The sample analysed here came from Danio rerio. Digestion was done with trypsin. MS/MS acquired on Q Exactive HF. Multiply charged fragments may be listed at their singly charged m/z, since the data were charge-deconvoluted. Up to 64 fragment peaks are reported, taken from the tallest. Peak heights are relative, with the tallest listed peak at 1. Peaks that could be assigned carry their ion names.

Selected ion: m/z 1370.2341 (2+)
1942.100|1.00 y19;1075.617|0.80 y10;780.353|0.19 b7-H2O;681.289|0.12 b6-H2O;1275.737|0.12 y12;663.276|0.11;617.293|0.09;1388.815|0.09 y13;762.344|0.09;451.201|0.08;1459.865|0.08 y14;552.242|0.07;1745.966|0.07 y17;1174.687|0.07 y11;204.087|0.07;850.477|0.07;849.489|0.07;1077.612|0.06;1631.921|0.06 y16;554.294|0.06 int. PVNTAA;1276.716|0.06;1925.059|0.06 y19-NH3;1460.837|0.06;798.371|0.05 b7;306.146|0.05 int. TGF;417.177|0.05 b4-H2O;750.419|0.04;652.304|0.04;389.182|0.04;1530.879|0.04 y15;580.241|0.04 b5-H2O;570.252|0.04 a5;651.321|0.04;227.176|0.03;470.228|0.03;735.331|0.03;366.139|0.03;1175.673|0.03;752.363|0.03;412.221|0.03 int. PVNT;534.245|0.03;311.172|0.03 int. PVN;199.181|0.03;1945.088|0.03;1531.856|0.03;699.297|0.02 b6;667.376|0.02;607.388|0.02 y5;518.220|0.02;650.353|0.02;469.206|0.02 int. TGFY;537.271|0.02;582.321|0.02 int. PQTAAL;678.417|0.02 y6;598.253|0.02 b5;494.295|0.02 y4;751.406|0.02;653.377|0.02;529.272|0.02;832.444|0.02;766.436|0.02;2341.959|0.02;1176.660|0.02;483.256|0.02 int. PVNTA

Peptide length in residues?
26 residues long.

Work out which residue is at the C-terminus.
Lysine, K.

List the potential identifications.
ETGFYTVPVNTAALTVPQTAALALYK
P(correct): 0.99